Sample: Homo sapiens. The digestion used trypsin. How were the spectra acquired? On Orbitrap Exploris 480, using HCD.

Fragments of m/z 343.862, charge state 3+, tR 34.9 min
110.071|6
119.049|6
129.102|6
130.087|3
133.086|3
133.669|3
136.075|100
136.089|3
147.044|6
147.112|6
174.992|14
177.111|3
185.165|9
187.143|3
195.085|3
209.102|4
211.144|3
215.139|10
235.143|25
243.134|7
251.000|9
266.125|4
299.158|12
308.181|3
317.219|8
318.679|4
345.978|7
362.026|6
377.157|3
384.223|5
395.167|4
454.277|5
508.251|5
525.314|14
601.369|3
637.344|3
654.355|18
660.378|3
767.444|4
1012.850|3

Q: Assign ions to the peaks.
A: 136.08 Y immonium; 235.14 a2; 654.36 y6; 525.31 y5; 215.14 int. LE-CO; 317.22 y3; 243.13 int. LE; 110.07 H immonium; 147.11 y1; 129.10 y1-H2O; 454.28 y4; 384.22 y7 2+; 318.68 y6-H2O 2+; 266.13 int. AHG; 395.17 int. EAHG; 209.10 int. AH; 767.44 y7; 130.09 y1-NH3

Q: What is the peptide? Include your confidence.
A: YVLEAHGLK
Chance of being right: 99%

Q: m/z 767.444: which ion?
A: The peak at m/z 767.444 comes from y7, that is, the last 7 residues (LEAHGLK), charge 1+.

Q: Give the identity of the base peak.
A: The ion at m/z 136.075 is Y immonium, corresponding to the immonium ion of tyrosine.

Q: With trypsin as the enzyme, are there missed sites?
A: Zero.

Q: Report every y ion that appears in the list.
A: y1, y3, y4, y5, y6 and y7.